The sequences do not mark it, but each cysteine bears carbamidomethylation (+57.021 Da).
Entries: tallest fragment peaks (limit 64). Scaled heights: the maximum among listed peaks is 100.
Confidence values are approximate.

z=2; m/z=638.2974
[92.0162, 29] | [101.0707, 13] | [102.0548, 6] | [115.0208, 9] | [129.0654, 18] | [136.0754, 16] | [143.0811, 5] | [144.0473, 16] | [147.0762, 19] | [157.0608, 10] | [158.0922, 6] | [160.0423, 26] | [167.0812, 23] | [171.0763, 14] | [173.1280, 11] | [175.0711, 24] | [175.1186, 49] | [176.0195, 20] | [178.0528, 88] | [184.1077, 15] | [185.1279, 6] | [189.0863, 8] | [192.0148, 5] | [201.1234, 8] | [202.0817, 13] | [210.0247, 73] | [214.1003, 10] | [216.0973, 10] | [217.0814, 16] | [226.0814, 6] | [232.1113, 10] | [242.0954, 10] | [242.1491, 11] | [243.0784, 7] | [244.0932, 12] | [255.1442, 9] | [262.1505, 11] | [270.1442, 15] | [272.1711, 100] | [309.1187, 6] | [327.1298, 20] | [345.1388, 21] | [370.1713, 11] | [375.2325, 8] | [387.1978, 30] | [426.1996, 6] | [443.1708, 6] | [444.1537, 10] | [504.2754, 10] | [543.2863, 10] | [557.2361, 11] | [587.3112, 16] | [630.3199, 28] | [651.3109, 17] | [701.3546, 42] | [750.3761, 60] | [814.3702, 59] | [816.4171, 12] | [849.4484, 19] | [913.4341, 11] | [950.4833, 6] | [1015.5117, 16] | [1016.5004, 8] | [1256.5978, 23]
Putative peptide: SSSTVYM[+15.9949]ELSR 99%
Mods: oxidation on M7
Theoretical neutral mass: 1274.5813 Da
Explained intensity: 31%
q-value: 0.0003
Precursor neutral mass: 1274.580 Da
What each peak is:
y1 +R	175.12
y2 +S	262.15
y3 +L	375.23
y4 +E	504.28
y5 +M[+15.9949]	651.31
y6 +Y	814.37
y7 +V	913.43
b2 +SS	175.07
y1-NH3	158.09
y5-CH4SO	587.31
y6-CH4SO	750.38
y7-CH4SO	849.45
b2-H2O	157.06
b3-H2O	244.09
b4-H2O	345.14
a2	147.08
imm(E)	102.05
imm(Y)	136.08

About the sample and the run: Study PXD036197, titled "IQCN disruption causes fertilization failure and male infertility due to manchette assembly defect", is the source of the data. organism=Mus musculus. Testis lysates immunoprecipitated with calmodulin 1/2/3 antibody cross-linked to Protein A/G magnetic beads; eluents analysed by nanoLC-MS/MS on Q Exactive HF(-X), HCD; MaxQuant LFQ. The sample: strain: C57BL/6J; material: testis; time: 8 weeks of age; extract: calmodulin immunoprecipitation eluate. Digestion was done with trypsin. Note that the instrument was Q Exactive HF. Fragment m/z values are singly charged equivalents where a charge could be assigned, and as recorded otherwise.